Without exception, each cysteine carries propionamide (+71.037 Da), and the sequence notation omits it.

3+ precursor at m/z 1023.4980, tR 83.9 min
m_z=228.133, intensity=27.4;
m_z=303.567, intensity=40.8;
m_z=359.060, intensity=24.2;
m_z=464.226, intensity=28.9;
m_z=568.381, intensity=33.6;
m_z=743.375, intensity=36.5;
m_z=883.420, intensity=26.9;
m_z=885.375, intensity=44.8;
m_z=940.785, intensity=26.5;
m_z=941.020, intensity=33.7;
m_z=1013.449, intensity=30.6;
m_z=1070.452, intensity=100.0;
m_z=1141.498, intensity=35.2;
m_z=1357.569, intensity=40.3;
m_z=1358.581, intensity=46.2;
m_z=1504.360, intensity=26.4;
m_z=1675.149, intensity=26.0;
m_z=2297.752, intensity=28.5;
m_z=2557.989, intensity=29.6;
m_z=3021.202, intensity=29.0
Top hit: KQVVIDGETCLLDILDTAGQEEYSAMR - strong, 90%
Chemical formula: C130H214N34O47S2 | Calculated mass: 3067.4842 Da | Mass error: -3.9 ppm | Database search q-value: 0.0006 | Precursor neutral mass: 3067.472 Da | Stretches of unproven order: K1-I5, D6-D13, D16-T17, E21-Y23, S24-R27
Annotated peaks:
464.226 y4
885.375 y7
1013.449 y8
1070.452 y9
1141.498 y10
1357.569 y12
568.381 b5
743.375 b13++
228.133 int. QV
1358.581 y12 isotope

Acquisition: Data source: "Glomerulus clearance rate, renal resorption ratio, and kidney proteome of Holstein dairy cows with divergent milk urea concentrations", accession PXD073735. Sample: Bos taurus. Sample conditions: strain: German Holstein; material: kidney cortex and medulla; medium: total mixed ration, 15% crude protein. The sample was digested using trypsin. Note that the instrument was Q Exactive HF.